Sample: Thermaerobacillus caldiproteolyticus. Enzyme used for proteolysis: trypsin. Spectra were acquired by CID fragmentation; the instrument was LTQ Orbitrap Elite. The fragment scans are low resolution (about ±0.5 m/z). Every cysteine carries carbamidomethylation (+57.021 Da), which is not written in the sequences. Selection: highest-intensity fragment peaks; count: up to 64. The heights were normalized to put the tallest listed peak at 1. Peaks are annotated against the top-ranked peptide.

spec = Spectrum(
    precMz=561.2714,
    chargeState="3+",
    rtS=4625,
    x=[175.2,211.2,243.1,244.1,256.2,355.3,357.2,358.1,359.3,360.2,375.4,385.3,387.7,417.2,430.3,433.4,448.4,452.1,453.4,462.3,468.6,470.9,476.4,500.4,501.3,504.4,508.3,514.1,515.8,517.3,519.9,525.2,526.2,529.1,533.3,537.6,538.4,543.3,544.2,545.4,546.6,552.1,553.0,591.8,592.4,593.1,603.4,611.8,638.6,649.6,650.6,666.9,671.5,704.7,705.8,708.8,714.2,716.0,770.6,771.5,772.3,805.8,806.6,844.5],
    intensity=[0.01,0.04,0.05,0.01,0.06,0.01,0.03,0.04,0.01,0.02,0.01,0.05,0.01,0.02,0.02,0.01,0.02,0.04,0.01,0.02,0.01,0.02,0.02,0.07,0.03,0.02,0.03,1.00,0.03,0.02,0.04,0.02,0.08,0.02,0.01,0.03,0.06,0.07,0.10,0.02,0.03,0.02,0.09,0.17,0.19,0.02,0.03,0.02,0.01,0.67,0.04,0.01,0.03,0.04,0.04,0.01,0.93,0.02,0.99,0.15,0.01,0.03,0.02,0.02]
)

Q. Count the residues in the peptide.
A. It contains 14 residues.

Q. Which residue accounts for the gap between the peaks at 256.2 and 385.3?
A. The gap equals 129.1 and corresponds to glutamate (E), which has a residue mass of 129.0.

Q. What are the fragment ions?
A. 543.3 = y8++, 649.6 = y10++ +DP, 714.2 = y11++ +E, 770.6 = y12++ +L, 256.2 = b3+ +AAL, 385.3 = b4+ +E, 500.4 = b5+ +D, 514.1 = y12+++ or b10-H2O++, 591.8 = b11++ or y9++

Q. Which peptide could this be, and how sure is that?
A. AALEDPNSVFHYYR
Estimated probability: 0.99

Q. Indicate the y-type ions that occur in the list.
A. y8, y10, y11 and y12.

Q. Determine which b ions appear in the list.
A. b3, b4 and b5.

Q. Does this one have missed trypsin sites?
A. None were missed.